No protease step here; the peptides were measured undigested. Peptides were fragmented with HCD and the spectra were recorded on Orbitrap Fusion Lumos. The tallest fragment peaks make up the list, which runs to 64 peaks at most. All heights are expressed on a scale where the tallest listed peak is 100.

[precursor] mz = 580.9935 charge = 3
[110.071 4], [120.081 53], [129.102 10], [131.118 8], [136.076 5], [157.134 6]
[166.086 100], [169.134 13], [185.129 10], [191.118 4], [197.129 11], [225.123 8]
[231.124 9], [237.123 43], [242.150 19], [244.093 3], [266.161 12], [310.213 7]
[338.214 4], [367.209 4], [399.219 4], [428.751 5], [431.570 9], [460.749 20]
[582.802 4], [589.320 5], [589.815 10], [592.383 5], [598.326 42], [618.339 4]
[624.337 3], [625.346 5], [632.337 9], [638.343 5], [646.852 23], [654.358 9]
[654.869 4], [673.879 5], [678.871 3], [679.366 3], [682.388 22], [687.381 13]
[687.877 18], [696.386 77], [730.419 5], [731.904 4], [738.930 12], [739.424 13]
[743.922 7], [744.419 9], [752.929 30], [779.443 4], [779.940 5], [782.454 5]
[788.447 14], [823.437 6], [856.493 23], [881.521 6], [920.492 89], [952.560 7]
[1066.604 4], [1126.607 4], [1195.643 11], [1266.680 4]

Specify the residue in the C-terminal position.
Phenylalanine, F.

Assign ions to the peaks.
110.071	immonium H
120.081	immonium F
157.134	internal LA-CO
166.086	y1
169.134	internal PV-CO
185.129	internal LA
197.129	internal PV
237.123	y2
244.093	internal NE
266.161	b2
310.213	internal PVL
367.209	b3
589.320	b11-H2O^2
589.815	b11-NH3^2
598.326	b11^2
638.343	b12-NH3^2
646.852	b12^2
654.358	b6
679.366	y13-NH3^2
687.381	b13-H2O^2
687.877	b13-H2O^2+i
696.386	b13^2
743.922	b14-H2O^2
744.419	b14-NH3^2
752.929	b14^2
779.443	b15-H2O^2
779.940	b15-NH3^2
782.454	b7
788.447	b15^2
881.521	b8
952.560	b9
1066.604	b10
1195.643	b11

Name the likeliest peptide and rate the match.
KHTSSLKVANEPVLAF
Est. probability: 0.99
Runners-up: none

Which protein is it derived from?
Delta-1-pyrroline-5-carboxylate dehydrogenase, mitochondrial (ALDH4A1, P30038), residues 25 to 40.

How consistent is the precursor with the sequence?
The theoretical m/z is 580.9929, which gives an error of +0.9 ppm.